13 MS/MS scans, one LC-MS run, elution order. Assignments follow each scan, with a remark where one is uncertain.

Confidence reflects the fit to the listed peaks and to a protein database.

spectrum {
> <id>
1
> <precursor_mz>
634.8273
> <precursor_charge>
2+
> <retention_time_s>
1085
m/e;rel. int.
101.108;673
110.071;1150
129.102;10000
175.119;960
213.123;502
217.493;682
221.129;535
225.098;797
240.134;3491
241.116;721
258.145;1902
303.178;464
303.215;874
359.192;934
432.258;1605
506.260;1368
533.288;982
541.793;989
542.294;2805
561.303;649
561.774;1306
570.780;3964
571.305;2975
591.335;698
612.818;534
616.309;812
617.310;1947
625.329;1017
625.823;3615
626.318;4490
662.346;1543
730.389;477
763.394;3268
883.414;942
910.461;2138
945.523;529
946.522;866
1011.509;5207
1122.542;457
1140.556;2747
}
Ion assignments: y2 +RK (303.22) | y3 +E (432.26) | y4 +E (561.30) | y5 +T (662.35) | y6 +T (763.39) | y7 +F (910.46) | y8 +T (1011.51) | y9 +E (1140.56) | y9++ (570.78) | b2 +KE (258.15) | b3 +T (359.19) | b4 +F (506.26) | b9 (1122.54) | b9++ (561.77) | y1-H2O (129.10) | b2-H2O (240.13) | b2-NH3 (241.12) | a1 (101.11) | parent-H2O++ (625.82) | parent-NH3++ (626.32)
Likeliest peptide: KETFTTEERK, 0.99
Modifications: none
Molecular formula: C54H89N15O20
Theoretical neutral mass: 1267.6408 Da
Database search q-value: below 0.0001

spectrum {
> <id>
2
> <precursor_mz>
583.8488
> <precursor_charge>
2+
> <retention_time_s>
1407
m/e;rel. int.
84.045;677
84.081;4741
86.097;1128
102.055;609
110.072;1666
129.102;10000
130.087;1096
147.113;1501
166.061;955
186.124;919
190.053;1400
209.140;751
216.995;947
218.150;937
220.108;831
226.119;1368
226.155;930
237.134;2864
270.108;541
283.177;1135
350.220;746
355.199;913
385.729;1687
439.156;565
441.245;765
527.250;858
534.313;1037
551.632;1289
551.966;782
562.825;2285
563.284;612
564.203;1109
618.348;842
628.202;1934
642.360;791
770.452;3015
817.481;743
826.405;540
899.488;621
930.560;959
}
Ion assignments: y1 +K (147.11) | y6 (618.35) | y8 +AK (817.48) | y9 +L (930.56) | y10++ +H (534.31) | b2 +VH (237.13) | b3 +L (350.22) | y1-H2O (129.10) | y1-NH3 (130.09) | a2 (209.14) | imm K-NH3 (84.08) | imm L/I (86.10) | imm H (110.07)
Likeliest peptide: VHLAKPSSLSK, 0.99
Modifications: none
Molecular formula: C52H91N15O15
Theoretical neutral mass: 1165.6819 Da
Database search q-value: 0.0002

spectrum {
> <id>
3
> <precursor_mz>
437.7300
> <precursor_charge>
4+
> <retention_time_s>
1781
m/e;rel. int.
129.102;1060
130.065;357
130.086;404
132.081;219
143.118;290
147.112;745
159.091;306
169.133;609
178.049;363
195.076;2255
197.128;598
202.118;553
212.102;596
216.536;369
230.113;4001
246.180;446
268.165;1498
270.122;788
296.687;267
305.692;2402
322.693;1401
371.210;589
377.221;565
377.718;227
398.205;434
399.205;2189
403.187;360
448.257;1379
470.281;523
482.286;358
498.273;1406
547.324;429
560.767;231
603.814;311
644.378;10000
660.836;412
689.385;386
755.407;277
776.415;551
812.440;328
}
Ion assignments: y1 +K (147.11) | y5++ (305.69) | y7 +SD (812.44) | y11++ (603.81) | y12++ +N (660.84) | y1-H2O (129.10) | y1-NH3 (130.09) | y7-NH3++ (398.21) | b7-H2O++ (403.19) | b10-H2O++ (560.77) | imm W (159.09)
Likeliest peptide: QWLNSGHISDVRHAK, 0.90
Modifications: none
Molecular formula: C76H118N26O22
Theoretical neutral mass: 1746.8914 Da
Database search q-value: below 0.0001
Another precursor seems to contribute: TQPVAMVK [z=2] - b2 (230.11) | y2 (246.18) | y3 (377.22) | y4 (448.26) | y5 (547.32) | y6 (644.38)

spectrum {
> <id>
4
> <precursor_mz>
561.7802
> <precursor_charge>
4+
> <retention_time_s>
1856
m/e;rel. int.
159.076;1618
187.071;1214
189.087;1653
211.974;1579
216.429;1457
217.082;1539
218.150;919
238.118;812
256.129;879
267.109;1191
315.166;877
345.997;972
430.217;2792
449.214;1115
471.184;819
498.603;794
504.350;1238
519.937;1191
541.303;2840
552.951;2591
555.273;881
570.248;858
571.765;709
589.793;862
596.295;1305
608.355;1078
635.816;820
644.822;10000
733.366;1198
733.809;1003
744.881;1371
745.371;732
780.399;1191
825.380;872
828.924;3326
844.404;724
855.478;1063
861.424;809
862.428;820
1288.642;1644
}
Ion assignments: y2 +AK (218.15) | y6 (733.37) | y11++ (596.30) | y12 +P (1288.64) | y12++ (644.82) | y12+++ (430.22) | y14++ +SL (744.88) | y15++ +A (780.40) | y16++ +P (828.92) | y16+++ (552.95) | b2 +GE (187.07) | y7-H2O (844.40) | y12-H2O++ (635.82) | b6-H2O (471.18) | b7-H2O (570.25) | b10-H2O (825.38) | a2 (159.08) | int TS (189.09) | int PAS-H2O (238.12) | int PAS (256.13)
Likeliest peptide: GEGGTSVPASLPGGSKEEEEKAK, 0.90
Modifications: none
Molecular formula: C93H154N26O38
Theoretical neutral mass: 2243.0917 Da
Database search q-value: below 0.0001

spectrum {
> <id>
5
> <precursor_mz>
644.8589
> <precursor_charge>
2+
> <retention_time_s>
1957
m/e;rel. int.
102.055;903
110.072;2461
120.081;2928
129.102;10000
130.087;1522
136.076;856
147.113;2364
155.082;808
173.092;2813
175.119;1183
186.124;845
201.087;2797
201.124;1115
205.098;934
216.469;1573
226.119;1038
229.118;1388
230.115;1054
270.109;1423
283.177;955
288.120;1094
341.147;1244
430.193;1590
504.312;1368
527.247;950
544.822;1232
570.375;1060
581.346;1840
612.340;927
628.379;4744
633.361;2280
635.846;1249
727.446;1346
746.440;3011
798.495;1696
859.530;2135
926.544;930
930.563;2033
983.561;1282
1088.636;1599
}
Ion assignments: y1 +K (147.11) | y5 (504.31) | y6 +E (633.36) | y7 +I (746.44) | y8 +L (859.53) | y9 +A (930.56) | y11 +SA (1088.64) | y11++ (544.82) | b2 +AE (201.09) | b3 +S (288.12) | b5 +AA (430.19) | y1-H2O (129.10) | y1-NH3 (130.09) | b3-H2O (270.11) | b4-H2O (341.15) | a2 (173.09) | parent-H2O++ (635.85) | int SAA (230.12) | imm E (102.06)
Likeliest peptide: AESAALIEAAKSK, 0.99
Modifications: none
Molecular formula: C55H97N15O20
Theoretical neutral mass: 1287.7034 Da
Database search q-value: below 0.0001

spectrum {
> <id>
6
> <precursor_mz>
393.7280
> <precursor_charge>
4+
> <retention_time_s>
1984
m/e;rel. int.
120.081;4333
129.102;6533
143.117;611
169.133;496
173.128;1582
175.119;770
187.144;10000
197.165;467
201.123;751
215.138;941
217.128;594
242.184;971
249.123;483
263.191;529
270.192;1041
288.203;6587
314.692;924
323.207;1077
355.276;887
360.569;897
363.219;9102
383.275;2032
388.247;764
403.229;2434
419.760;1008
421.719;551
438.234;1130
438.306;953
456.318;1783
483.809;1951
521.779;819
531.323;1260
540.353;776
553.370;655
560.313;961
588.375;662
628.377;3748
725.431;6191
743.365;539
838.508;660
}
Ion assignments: y6 (743.37) | y7++ +V (421.72) | y9++ +SI (521.78) | b2 +RI (270.19) | b3 +L (383.28) | y1-H2O (129.10) | a3 (355.28) | imm F (120.08)
Likeliest peptide: RILFSIVHDKSEK, 0.90
Modifications: none
Molecular formula: C71H118N20O20
Theoretical neutral mass: 1570.8831 Da
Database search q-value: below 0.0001
Another precursor seems to contribute: TLKLPPKDLR [z=3] - y1 (175.12) | b2 (215.14) | y2 (288.20) | y3 (403.23) | b4 (456.32) | y4 (531.32) | b5 (553.37) | y5 (628.38) | y6 (725.43) | y7 (838.51)

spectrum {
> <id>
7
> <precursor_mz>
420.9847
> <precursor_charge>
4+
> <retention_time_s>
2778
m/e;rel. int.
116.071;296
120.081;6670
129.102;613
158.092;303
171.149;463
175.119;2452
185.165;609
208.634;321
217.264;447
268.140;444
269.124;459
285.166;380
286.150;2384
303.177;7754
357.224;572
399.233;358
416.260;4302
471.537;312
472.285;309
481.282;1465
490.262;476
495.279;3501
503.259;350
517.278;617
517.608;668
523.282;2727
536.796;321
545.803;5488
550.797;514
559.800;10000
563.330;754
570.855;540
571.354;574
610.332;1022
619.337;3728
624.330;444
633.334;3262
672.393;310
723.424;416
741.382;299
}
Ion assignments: y1 +R (175.12) | y2 +Q (303.18) | y3 +L (416.26) | y3++ (208.63) | y4 +F (563.33) | y11+++ (490.26) | y12+++ +V (523.28) | b6++ (357.22) | b8++ +FE (495.28) | b9++ +E (559.80) | b10++ +F (633.33) | y1-NH3 (158.09) | y2-H2O (285.17) | y2-NH3 (286.15) | y3-NH3 (399.23) | b9-H2O++ (550.80) | b10-H2O++ (624.33) | a2 (185.17) | imm F (120.08)
Likeliest peptide: LVRSTRFEEFLQR, 0.99
Modifications: none
Molecular formula: C75H121N23O21
Theoretical neutral mass: 1679.9107 Da
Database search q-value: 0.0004

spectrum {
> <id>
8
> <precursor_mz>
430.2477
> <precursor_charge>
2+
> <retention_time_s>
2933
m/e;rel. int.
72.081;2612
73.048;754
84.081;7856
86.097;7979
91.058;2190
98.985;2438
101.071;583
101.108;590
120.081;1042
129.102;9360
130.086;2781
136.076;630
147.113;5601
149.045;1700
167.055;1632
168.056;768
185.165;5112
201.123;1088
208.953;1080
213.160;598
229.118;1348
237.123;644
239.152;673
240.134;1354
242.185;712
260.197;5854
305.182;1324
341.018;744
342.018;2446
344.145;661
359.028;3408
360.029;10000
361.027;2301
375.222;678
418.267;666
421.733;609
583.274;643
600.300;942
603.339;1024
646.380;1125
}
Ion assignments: y1 +K (147.11) | y2 +L (260.20) | y3 +D (375.22) | y5 +ID (603.34) | b5 (600.30) | y1-H2O (129.10) | y1-NH3 (130.09) | y2-H2O (242.19) | b2-H2O (239.15) | b2-NH3 (240.13) | b5-NH3 (583.27) | a1 (101.11) | parent-NH3++ (421.73) | int IDD (344.15) | imm K-NH3 (84.08) | imm L/I (86.10) | imm Q (101.07)
Likeliest peptide: KQIDDLK, 0.50 / KQLDDLK, 0.50

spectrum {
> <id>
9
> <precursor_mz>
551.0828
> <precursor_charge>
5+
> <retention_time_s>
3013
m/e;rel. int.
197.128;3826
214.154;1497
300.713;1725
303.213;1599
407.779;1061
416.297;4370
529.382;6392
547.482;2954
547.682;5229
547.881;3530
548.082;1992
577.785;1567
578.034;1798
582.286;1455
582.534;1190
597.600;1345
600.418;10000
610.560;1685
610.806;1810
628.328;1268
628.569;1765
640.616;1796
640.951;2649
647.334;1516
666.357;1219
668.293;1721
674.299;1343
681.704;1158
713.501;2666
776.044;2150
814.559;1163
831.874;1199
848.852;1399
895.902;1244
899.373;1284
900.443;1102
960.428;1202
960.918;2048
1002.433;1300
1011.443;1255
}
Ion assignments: y2 +KR (303.21) | y3 +L (416.30) | y4 +L (529.38) | y5 +A (600.42) | y5++ (300.71) | y6 +L (713.50) | y7++ +T (407.78) | y12++ (666.36) | y17+++ (647.33) | y20+++ +EEQ (776.04) | b15-NH3++ (831.87) | b16-H2O++ (895.90) | b17-H2O++ (960.43) | b17-NH3++ (960.92) | b18-NH3++ (1011.44) | a2 (214.15) | parent-H2O^5 (547.48) | parent-NH3^5 (547.68) | parent-NH3^5 M+1 (547.88) | parent-NH3^5 M+2 (548.08)
Likeliest peptide: QLALEEQHEREGSGDEETLALLKR, 0.90
Modifications: none
Molecular formula: C115H191N35O43
Theoretical neutral mass: 2750.3835 Da
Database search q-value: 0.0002

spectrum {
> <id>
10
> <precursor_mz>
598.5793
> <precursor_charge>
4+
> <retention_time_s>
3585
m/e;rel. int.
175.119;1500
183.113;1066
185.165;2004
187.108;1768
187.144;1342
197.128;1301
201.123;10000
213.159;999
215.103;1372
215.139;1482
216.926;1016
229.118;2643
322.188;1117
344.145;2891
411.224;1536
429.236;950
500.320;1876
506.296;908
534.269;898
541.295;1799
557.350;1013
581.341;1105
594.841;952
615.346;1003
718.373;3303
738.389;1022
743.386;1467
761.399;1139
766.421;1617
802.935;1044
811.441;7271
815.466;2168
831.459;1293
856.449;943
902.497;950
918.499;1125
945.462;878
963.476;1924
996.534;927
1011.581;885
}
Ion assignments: y4 (500.32) | y6 +HE (766.42) | y8 +MV (996.53) | y14++ (811.44) | y14+++ (541.30) | y16++ +TI (918.50) | b2 +DL (229.12) | b3 +D (344.15) | y14-NH3++ (802.94) | a2 (201.12) | int VI-CO (185.17) | int DV-CO (187.11) | int IT-CO (187.14) | int IT-H2O (197.13) | int VI (213.16) | int DV (215.10) | int IT (215.14) | int DVIT (429.24)
Likeliest peptide: DLDVITIPSKDVVMVHEPKQK, 0.90
Modifications: none
Molecular formula: C106H179N27O33S
Theoretical neutral mass: 2390.2879 Da
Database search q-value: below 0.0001

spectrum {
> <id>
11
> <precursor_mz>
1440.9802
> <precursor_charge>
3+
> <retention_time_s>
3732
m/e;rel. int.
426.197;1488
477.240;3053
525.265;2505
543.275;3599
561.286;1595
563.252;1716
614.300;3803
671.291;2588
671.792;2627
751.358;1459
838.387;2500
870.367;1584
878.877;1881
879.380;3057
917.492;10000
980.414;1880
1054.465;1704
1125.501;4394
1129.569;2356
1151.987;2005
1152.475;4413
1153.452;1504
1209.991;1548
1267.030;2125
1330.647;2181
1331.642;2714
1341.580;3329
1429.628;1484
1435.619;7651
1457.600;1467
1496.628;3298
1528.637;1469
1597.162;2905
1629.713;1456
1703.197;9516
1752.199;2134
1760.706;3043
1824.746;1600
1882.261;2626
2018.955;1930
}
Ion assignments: y4 (477.24) | y5 +H (614.30) | y6 +H (751.36) | y7 +S (838.39) | y9 +SE (1054.47) | y10 +A (1125.50) | y10++ (563.25) | y12 +TD (1341.58) | y12++ (671.29) | y16++ (878.88) | b6 (561.29) | b9 +LKD (917.49) | b11 +PD (1129.57) | b13 +SN (1330.65) | y16-NH3++ (870.37) | b6-H2O (543.28) | y12++ M+1 (671.79) | y16++ M+1 (879.38) | b13 M+1 (1331.64)
Likeliest peptide: SSISSVLKDPDSNPYSLLDNTESDQTADTDASESHHSTNR, 0.90
Modifications: none
Molecular formula: C175H274N52O76
Theoretical neutral mass: 4319.9174 Da
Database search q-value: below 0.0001

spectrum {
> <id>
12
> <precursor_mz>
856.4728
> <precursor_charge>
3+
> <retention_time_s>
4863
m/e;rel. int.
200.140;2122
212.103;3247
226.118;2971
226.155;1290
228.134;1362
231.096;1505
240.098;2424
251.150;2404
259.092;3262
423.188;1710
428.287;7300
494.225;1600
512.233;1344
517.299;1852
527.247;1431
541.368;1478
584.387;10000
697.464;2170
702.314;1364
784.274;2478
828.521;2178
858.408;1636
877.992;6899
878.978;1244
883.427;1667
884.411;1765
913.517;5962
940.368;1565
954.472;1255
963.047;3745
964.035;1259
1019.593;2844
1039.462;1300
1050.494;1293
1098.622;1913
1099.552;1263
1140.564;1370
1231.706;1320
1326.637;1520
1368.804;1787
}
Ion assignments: y11 (1231.71) | y12 +H (1368.80) | y16++ (877.99) | y17++ +A (913.52) | y18++ +V (963.05) | y19++ +L (1019.59) | y21++ +SA (1098.62) | b2 +EE (259.09) | b5-H2O (512.23) | a2 (231.10)
Likeliest peptide: EELSALVAPAFAHTSQVLIDKSLK, 0.90
Modifications: none
Molecular formula: C116H191N29O36
Theoretical neutral mass: 2566.4007 Da
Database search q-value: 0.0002

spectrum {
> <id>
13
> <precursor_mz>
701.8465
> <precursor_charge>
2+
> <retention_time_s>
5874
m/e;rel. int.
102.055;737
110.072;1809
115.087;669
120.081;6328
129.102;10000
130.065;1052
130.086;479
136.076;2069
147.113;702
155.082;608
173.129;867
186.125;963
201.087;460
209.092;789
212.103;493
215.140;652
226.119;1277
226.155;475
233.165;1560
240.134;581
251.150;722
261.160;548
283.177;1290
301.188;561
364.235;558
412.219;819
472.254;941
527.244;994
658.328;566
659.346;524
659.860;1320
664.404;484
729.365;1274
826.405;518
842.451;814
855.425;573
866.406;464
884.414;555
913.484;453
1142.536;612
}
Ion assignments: y1 +K (147.11) | y7 (855.43) | y10 +DTA (1142.54) | b2 +FL (261.16) | y1-H2O (129.10) | y1-NH3 (130.09) | a2 (233.17) | imm F (120.08)
Likeliest peptide: FLDTAFDLDAFK, 0.90
Modifications: none
Molecular formula: C67H95N13O20
Theoretical neutral mass: 1401.6816 Da
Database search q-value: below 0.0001

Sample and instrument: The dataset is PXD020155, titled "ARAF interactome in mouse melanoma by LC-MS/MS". Sampled organism(s): Mus musculus. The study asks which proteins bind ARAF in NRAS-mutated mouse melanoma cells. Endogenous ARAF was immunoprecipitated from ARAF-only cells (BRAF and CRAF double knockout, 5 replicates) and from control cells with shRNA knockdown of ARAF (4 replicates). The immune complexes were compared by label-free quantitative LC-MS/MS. Experimental condition: strain: NRAS-mutated mouse melanoma cells; material: cultured melanoma cells; medium: HAM F-12 with 10% fetal bovine serum; extract: anti-ARAF immunoprecipitation, on-bead tryptic digest. The proteins were cleaved with trypsin. The mass spectrometer used was Q Exactive HF-X, with HCD as the fragmentation method.